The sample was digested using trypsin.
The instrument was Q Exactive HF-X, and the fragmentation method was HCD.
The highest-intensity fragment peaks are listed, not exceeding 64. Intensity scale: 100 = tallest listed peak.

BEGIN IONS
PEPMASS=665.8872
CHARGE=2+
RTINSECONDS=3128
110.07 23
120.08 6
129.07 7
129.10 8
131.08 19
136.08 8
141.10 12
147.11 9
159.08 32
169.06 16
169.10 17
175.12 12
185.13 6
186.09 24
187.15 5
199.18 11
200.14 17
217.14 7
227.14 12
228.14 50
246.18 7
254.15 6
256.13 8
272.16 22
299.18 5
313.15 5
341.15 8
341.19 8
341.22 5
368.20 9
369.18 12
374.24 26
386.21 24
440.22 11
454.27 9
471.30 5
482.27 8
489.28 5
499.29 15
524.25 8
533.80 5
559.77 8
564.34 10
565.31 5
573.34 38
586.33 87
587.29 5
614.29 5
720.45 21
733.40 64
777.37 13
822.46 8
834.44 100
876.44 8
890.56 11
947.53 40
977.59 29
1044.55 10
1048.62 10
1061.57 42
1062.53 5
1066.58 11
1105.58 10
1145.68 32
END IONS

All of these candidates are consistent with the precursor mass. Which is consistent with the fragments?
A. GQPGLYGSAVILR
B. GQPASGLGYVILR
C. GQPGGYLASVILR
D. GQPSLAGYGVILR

GQPASGLGYVILR, labeled B.

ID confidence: confident, 99%
Matched peaks:
136.08 immonium Y
169.06 b2-NH3
175.12 y1
186.09 b2
564.34 y11-H2O++
573.34 y11++
720.45 y6
890.56 y8
977.59 y9
1048.62 y10
1145.68 y11